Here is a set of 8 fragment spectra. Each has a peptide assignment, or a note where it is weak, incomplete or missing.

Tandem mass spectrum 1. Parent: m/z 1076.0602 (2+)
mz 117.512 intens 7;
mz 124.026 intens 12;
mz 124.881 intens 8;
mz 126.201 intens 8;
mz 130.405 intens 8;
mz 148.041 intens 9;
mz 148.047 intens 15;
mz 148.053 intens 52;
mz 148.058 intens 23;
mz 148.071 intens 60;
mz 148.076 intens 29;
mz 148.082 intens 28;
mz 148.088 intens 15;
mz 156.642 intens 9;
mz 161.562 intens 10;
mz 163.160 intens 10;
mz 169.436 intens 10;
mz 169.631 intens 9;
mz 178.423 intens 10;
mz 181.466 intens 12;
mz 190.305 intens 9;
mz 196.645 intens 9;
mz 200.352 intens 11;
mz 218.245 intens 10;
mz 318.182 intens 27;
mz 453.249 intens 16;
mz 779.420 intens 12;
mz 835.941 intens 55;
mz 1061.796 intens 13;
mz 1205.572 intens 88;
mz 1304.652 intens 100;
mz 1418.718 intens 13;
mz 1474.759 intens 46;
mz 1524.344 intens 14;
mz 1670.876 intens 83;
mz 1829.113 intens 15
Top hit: IFGYPVGIVGN[-17.0265]NGVLFSESAK
Confidence: 0.20
Competing matches: IFGYPVGIVGNN[-17.0265]GVLFSESAK [0.20]
Localization is not certain.
Peak assignments for the first candidate:
mz 117.512 intens 7 = ?;
mz 124.026 intens 12 = ?;
mz 124.881 intens 8 = ?;
mz 126.201 intens 8 = ?;
mz 130.405 intens 8 = ?;
mz 148.041 intens 9 = ?;
mz 148.047 intens 15 = ?;
mz 148.053 intens 52 = ?;
mz 148.058 intens 23 = ?;
mz 148.071 intens 60 = ?;
mz 148.076 intens 29 = ?;
mz 148.082 intens 28 = ?;
mz 148.088 intens 15 = ?;
mz 156.642 intens 9 = ?;
mz 161.562 intens 10 = ?;
mz 163.160 intens 10 = ?;
mz 169.436 intens 10 = ?;
mz 169.631 intens 9 = ?;
mz 178.423 intens 10 = ?;
mz 181.466 intens 12 = ?;
mz 190.305 intens 9 = ?;
mz 196.645 intens 9 = ?;
mz 200.352 intens 11 = ?;
mz 218.245 intens 10 = ?;
mz 318.182 intens 27 = b3+;
mz 453.249 intens 16 = ?;
mz 779.420 intens 12 = ?;
mz 835.941 intens 55 = y17++;
mz 1061.796 intens 13 = ?;
mz 1205.572 intens 88 = y12+;
mz 1304.652 intens 100 = y13+;
mz 1418.718 intens 13 = ?;
mz 1474.759 intens 46 = y15+;
mz 1524.344 intens 14 = ?;
mz 1670.876 intens 83 = y17+;
mz 1829.113 intens 15 = ?

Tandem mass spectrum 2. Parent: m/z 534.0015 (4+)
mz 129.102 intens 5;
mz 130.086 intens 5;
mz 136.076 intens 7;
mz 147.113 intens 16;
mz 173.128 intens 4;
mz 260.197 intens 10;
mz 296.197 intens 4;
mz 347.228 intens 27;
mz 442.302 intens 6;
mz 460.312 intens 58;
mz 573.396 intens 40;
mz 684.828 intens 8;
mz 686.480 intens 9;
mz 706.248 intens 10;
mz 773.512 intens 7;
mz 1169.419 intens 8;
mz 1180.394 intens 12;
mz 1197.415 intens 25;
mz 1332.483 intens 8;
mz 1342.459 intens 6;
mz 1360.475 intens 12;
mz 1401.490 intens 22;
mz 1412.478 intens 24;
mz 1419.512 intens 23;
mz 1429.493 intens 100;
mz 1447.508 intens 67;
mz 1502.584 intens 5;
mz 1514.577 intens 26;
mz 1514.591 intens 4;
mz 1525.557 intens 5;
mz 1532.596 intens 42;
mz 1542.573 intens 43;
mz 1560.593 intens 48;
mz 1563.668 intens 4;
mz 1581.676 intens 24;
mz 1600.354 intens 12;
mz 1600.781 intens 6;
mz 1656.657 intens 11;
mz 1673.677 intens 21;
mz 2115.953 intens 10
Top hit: QEIEC[+57.0215]QNQEYSLLLSIK with a calcium ion in place of two protons (+37.947 Da) (unlocalised)
Confidence: 0.90
Species: Homo sapiens
Peak assignments:
mz 129.102 intens 5 = y1-H2O+;
mz 130.086 intens 5 = y1-NH3+;
mz 136.076 intens 7 = imm(Y);
mz 147.113 intens 16 = y1+;
mz 173.128 intens 4 = ?;
mz 260.197 intens 10 = y2+;
mz 296.197 intens 4 = ?;
mz 347.228 intens 27 = y3+;
mz 442.302 intens 6 = y4-H2O+;
mz 460.312 intens 58 = y4+;
mz 573.396 intens 40 = y5+;
mz 684.828 intens 8 = ?;
mz 686.480 intens 9 = y6+;
mz 706.248 intens 10 = ?;
mz 773.512 intens 7 = y7+;
mz 1169.419 intens 8 = a9+;
mz 1180.394 intens 12 = b9-NH3+;
mz 1197.415 intens 25 = b9+;
mz 1332.483 intens 8 = a10+;
mz 1342.459 intens 6 = b10-H2O+;
mz 1360.475 intens 12 = b10+;
mz 1401.490 intens 22 = ?;
mz 1412.478 intens 24 = ?;
mz 1419.512 intens 23 = a11+;
mz 1429.493 intens 100 = b11-H2O+;
mz 1447.508 intens 67 = b11+;
mz 1502.584 intens 5 = ?;
mz 1514.577 intens 26 = ?;
mz 1514.591 intens 4 = ?;
mz 1525.557 intens 5 = ?;
mz 1532.596 intens 42 = a12+;
mz 1542.573 intens 43 = b12-H2O+;
mz 1560.593 intens 48 = b12+;
mz 1563.668 intens 4 = ?;
mz 1581.676 intens 24 = ?;
mz 1600.354 intens 12 = ?;
mz 1600.781 intens 6 = ?;
mz 1656.657 intens 11 = b13-NH3+;
mz 1673.677 intens 21 = b13+;
mz 2115.953 intens 10 = ?

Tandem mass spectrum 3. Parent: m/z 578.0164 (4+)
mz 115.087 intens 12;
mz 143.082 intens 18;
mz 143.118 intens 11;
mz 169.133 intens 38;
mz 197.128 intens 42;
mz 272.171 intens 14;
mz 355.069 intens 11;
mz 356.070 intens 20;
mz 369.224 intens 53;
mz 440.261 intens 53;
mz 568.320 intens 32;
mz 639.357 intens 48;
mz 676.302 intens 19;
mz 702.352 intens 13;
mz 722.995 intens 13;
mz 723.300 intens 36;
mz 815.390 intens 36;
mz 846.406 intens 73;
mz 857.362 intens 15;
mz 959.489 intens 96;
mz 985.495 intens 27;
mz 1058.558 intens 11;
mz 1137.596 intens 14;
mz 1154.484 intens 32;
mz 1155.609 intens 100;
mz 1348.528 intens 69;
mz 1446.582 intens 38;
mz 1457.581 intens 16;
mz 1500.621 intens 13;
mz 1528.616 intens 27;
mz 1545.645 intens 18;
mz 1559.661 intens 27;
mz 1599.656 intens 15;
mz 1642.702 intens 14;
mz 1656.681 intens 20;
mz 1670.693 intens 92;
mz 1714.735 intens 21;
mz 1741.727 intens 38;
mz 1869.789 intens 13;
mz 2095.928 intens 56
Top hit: AAAPQAWAGPMEEPPQAQAPPR plus a calcium ion in place of two protons (+37.947 Da), site not determined
Confidence: 0.40
Peak assignments:
mz 115.087 intens 12 = a2+;
mz 143.082 intens 18 = b2+;
mz 143.118 intens 11 = ?;
mz 169.133 intens 38 = ?;
mz 197.128 intens 42 = ?;
mz 272.171 intens 14 = y2+;
mz 355.069 intens 11 = ?;
mz 356.070 intens 20 = ?;
mz 369.224 intens 53 = y3+;
mz 440.261 intens 53 = y4+;
mz 568.320 intens 32 = y5+;
mz 639.357 intens 48 = y6+;
mz 676.302 intens 19 = ?;
mz 702.352 intens 13 = ?;
mz 722.995 intens 13 = ?;
mz 723.300 intens 36 = ?;
mz 815.390 intens 36 = ?;
mz 846.406 intens 73 = ?;
mz 857.362 intens 15 = ?;
mz 959.489 intens 96 = ?;
mz 985.495 intens 27 = ?;
mz 1058.558 intens 11 = ?;
mz 1137.596 intens 14 = ?;
mz 1154.484 intens 32 = ?;
mz 1155.609 intens 100 = ?;
mz 1348.528 intens 69 = b13+;
mz 1446.582 intens 38 = ?;
mz 1457.581 intens 16 = ?;
mz 1500.621 intens 13 = ?;
mz 1528.616 intens 27 = ?;
mz 1545.645 intens 18 = ?;
mz 1559.661 intens 27 = ?;
mz 1599.656 intens 15 = ?;
mz 1642.702 intens 14 = a16+;
mz 1656.681 intens 20 = ?;
mz 1670.693 intens 92 = b16+;
mz 1714.735 intens 21 = ?;
mz 1741.727 intens 38 = b17+;
mz 1869.789 intens 13 = b18+;
mz 2095.928 intens 56 = y19+

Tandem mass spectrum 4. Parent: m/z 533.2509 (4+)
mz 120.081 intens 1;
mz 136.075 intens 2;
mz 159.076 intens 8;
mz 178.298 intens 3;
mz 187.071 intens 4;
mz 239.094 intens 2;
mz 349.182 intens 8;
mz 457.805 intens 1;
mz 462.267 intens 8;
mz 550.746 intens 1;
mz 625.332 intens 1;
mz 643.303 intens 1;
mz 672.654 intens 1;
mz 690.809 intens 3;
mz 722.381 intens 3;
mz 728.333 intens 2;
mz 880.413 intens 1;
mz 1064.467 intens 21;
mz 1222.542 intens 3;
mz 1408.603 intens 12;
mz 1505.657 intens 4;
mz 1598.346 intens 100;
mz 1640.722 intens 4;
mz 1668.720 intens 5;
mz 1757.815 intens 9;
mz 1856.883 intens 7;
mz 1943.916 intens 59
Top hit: DASVAEAWLLGQEPYLSSR and a calcium ion in place of two protons (+37.947 Da), position not fixed by the fragments
Confidence: 0.40
Peak assignments:
mz 120.081 intens 1 = ?;
mz 136.075 intens 2 = imm(Y);
mz 159.076 intens 8 = a2+;
mz 178.298 intens 3 = ?;
mz 187.071 intens 4 = b2+;
mz 239.094 intens 2 = ?;
mz 349.182 intens 8 = y3+;
mz 457.805 intens 1 = ?;
mz 462.267 intens 8 = y4+;
mz 550.746 intens 1 = ?;
mz 625.332 intens 1 = y5+;
mz 643.303 intens 1 = ?;
mz 672.654 intens 1 = ?;
mz 690.809 intens 3 = ?;
mz 722.381 intens 3 = y6+;
mz 728.333 intens 2 = ?;
mz 880.413 intens 1 = ?;
mz 1064.467 intens 21 = ?;
mz 1222.542 intens 3 = ?;
mz 1408.603 intens 12 = b13+;
mz 1505.657 intens 4 = b14+;
mz 1598.346 intens 100 = ?;
mz 1640.722 intens 4 = a15+;
mz 1668.720 intens 5 = b15+;
mz 1757.815 intens 9 = y15+;
mz 1856.883 intens 7 = y16+;
mz 1943.916 intens 59 = y17+

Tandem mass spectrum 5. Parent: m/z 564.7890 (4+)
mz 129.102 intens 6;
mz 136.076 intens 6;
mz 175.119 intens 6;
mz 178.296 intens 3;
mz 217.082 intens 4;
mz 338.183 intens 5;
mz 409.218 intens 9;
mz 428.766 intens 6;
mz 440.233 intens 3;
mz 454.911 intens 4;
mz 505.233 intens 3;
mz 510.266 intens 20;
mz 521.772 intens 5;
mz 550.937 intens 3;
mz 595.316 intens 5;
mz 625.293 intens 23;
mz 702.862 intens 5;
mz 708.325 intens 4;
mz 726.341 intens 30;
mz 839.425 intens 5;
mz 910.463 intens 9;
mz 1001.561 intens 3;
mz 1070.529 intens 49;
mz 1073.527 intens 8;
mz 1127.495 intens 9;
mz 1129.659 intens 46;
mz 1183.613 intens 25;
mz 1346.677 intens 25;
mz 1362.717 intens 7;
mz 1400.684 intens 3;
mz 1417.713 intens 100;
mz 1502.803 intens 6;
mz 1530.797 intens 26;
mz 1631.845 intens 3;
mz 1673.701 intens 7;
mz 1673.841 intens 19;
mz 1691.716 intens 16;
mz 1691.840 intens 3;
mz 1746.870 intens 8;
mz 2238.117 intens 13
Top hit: KRHEMPPH[+57.0215]IYAITDTAYR
Confidence: 0.20
Competing matches: KRH[+57.0215]EMPPHIYAITDTAYR [0.20]; KRHEM[+57.0215]PPHIYAITDTAYR [0.20]; [+57.0215]-KRHEMPPHIYAITDTAYR [0.05]
Localization is not certain.
Peak assignments for the first candidate:
mz 129.102 intens 6 = ?;
mz 136.076 intens 6 = imm(Y);
mz 175.119 intens 6 = y1+;
mz 178.296 intens 3 = ?;
mz 217.082 intens 4 = int. TD;
mz 338.183 intens 5 = y2+;
mz 409.218 intens 9 = y3+;
mz 428.766 intens 6 = ?;
mz 440.233 intens 3 = ?;
mz 454.911 intens 4 = ?;
mz 505.233 intens 3 = ?;
mz 510.266 intens 20 = y4+;
mz 521.772 intens 5 = ?;
mz 550.937 intens 3 = ?;
mz 595.316 intens 5 = ?;
mz 625.293 intens 23 = y5+;
mz 702.862 intens 5 = ?;
mz 708.325 intens 4 = y6-H2O+;
mz 726.341 intens 30 = y6+;
mz 839.425 intens 5 = y7+;
mz 910.463 intens 9 = y8+;
mz 1001.561 intens 3 = ?;
mz 1070.529 intens 49 = b8+;
mz 1073.527 intens 8 = y9+;
mz 1127.495 intens 9 = ?;
mz 1129.659 intens 46 = ?;
mz 1183.613 intens 25 = b9+;
mz 1346.677 intens 25 = b10+;
mz 1362.717 intens 7 = ?;
mz 1400.684 intens 3 = b11-NH3+;
mz 1417.713 intens 100 = b11+;
mz 1502.803 intens 6 = a12+;
mz 1530.797 intens 26 = b12+;
mz 1631.845 intens 3 = b13+;
mz 1673.701 intens 7 = ?;
mz 1673.841 intens 19 = ?;
mz 1691.716 intens 16 = ?;
mz 1691.840 intens 3 = ?;
mz 1746.870 intens 8 = b14+;
mz 2238.117 intens 13 = ?

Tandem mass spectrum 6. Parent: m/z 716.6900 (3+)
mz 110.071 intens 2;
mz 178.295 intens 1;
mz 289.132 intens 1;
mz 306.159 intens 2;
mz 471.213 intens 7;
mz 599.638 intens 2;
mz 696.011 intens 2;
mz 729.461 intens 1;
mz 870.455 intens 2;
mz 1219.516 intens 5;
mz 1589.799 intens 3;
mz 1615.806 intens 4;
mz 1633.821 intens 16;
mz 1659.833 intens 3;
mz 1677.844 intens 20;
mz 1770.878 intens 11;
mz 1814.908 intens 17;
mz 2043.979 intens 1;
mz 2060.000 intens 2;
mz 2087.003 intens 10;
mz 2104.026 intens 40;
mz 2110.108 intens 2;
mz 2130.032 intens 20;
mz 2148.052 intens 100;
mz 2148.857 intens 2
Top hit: WFHPNITGVEAENLLLTR and a calcium ion in place of two protons (+37.947 Da), position not fixed by the fragments
Confidence: 0.40
Peak assignments:
mz 110.071 intens 2 = imm(H);
mz 178.295 intens 1 = ?;
mz 289.132 intens 1 = ?;
mz 306.159 intens 2 = a2+;
mz 471.213 intens 7 = b3+;
mz 599.638 intens 2 = ?;
mz 696.011 intens 2 = ?;
mz 729.461 intens 1 = y6+;
mz 870.455 intens 2 = ?;
mz 1219.516 intens 5 = b10+;
mz 1589.799 intens 3 = ?;
mz 1615.806 intens 4 = ?;
mz 1633.821 intens 16 = ?;
mz 1659.833 intens 3 = y15-H2O+;
mz 1677.844 intens 20 = y15+;
mz 1770.878 intens 11 = ?;
mz 1814.908 intens 17 = y16+;
mz 2043.979 intens 1 = ?;
mz 2060.000 intens 2 = ?;
mz 2087.003 intens 10 = ?;
mz 2104.026 intens 40 = ?;
mz 2110.108 intens 2 = ?;
mz 2130.032 intens 20 = ?;
mz 2148.052 intens 100 = precursor+;
mz 2148.857 intens 2 = ?

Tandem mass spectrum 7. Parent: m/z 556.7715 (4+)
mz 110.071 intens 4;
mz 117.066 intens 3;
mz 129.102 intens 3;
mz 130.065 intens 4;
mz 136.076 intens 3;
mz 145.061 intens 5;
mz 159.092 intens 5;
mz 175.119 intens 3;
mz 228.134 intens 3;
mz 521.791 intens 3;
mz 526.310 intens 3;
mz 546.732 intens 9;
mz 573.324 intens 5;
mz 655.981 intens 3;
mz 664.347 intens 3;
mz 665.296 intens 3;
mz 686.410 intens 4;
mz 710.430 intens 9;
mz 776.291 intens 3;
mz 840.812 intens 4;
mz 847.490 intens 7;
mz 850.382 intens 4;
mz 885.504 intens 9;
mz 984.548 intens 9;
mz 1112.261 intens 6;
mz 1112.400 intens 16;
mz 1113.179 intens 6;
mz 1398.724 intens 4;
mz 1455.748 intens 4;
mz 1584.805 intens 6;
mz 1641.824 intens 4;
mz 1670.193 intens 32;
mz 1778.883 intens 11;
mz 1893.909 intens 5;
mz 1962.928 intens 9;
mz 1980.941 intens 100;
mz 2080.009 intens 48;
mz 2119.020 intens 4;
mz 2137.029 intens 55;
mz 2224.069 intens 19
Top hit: SGVSDH[+57.0215]WALDDHHALHLTR
Confidence: 0.60
Competing matches: SGVSD[+57.0215]HWALDDHHALHLTR [0.10]
Localization is not certain.
Peak assignments for the first candidate:
mz 110.071 intens 4 = imm(H);
mz 117.066 intens 3 = a2+;
mz 129.102 intens 3 = ?;
mz 130.065 intens 4 = ?;
mz 136.076 intens 3 = ?;
mz 145.061 intens 5 = b2+;
mz 159.092 intens 5 = imm(W);
mz 175.119 intens 3 = y1+;
mz 228.134 intens 3 = ?;
mz 521.791 intens 3 = ?;
mz 526.310 intens 3 = y4+;
mz 546.732 intens 9 = ?;
mz 573.324 intens 5 = ?;
mz 655.981 intens 3 = ?;
mz 664.347 intens 3 = y11++;
mz 665.296 intens 3 = ?;
mz 686.410 intens 4 = ?;
mz 710.430 intens 9 = y6+;
mz 776.291 intens 3 = ?;
mz 840.812 intens 4 = ?;
mz 847.490 intens 7 = y7+;
mz 850.382 intens 4 = ?;
mz 885.504 intens 9 = ?;
mz 984.548 intens 9 = y8+;
mz 1112.261 intens 6 = ?;
mz 1112.400 intens 16 = ?;
mz 1113.179 intens 6 = ?;
mz 1398.724 intens 4 = y12+;
mz 1455.748 intens 4 = ?;
mz 1584.805 intens 6 = y13+;
mz 1641.824 intens 4 = ?;
mz 1670.193 intens 32 = ?;
mz 1778.883 intens 11 = y14+;
mz 1893.909 intens 5 = y15+;
mz 1962.928 intens 9 = y16-H2O+;
mz 1980.941 intens 100 = y16+;
mz 2080.009 intens 48 = y17+;
mz 2119.020 intens 4 = y18-H2O+;
mz 2137.029 intens 55 = y18+;
mz 2224.069 intens 19 = precursor+

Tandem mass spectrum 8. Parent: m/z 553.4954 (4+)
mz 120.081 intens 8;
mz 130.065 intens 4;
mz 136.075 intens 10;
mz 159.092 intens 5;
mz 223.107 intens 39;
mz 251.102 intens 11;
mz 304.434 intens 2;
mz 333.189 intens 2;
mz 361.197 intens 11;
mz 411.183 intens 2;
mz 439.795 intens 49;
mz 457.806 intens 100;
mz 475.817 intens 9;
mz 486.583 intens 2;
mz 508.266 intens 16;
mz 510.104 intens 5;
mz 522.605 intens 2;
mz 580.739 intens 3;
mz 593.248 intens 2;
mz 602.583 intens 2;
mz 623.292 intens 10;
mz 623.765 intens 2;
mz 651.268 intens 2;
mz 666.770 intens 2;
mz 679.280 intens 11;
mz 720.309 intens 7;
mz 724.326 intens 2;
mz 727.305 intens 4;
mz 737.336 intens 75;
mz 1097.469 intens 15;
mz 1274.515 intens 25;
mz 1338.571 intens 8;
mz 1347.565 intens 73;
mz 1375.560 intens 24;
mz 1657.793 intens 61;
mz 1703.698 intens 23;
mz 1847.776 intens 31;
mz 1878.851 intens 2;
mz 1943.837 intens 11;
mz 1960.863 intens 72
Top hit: no reliable match

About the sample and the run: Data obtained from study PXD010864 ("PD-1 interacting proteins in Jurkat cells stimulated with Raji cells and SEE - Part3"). Species of origin: Homo sapiens. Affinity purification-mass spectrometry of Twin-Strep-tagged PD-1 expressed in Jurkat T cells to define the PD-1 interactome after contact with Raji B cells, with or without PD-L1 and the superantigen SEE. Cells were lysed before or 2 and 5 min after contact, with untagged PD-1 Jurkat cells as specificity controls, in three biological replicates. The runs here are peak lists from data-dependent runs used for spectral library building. The enzyme used for digestion was trypsin. Mass spectrometer: Orbitrap Fusion Lumos. Note that fragments of known charge are reported as if singly charged.